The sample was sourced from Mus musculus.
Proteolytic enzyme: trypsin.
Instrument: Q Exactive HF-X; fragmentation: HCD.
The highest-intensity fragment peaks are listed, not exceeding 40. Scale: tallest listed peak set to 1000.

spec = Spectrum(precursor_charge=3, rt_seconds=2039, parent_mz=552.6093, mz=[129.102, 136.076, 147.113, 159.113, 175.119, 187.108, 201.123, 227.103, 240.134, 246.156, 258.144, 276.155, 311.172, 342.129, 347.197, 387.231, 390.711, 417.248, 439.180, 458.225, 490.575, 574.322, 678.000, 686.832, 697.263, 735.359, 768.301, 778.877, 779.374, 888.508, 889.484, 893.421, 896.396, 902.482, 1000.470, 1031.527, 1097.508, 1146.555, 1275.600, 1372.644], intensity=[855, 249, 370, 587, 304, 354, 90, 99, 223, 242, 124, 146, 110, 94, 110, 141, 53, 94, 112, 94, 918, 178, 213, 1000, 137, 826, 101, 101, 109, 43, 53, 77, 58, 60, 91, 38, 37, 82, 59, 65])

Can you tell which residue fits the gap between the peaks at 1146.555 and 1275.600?
Peak-to-peak difference 129.045; matches glutamate (E), residue mass 129.043.

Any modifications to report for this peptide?
The answer is no.

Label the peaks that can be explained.
129.102: y_1-H2O, 147.113: y_1, 159.113: a_2, 187.108: b_2, 227.103: int(PE), 258.144: y_2-H2O, 276.155: y_2, 342.129: int(PED), 347.197: y_3, 387.231: y_7 2+, 439.180: int(PPED), 458.225: y_12 3+, 490.575: y_13 3+, 574.322: y_5, 686.832: y_12 2+, 697.263: int(PPEDEE), 735.359: y_13 2+, 778.877: y_14 2+, 779.374: y_14 2+ 13C, 902.482: y_8, 1031.527: y_9, 1146.555: y_10, 1275.600: y_11, 1372.644: y_12

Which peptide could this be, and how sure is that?
VSPPEDEEAKNLAEK
Match confidence: near certain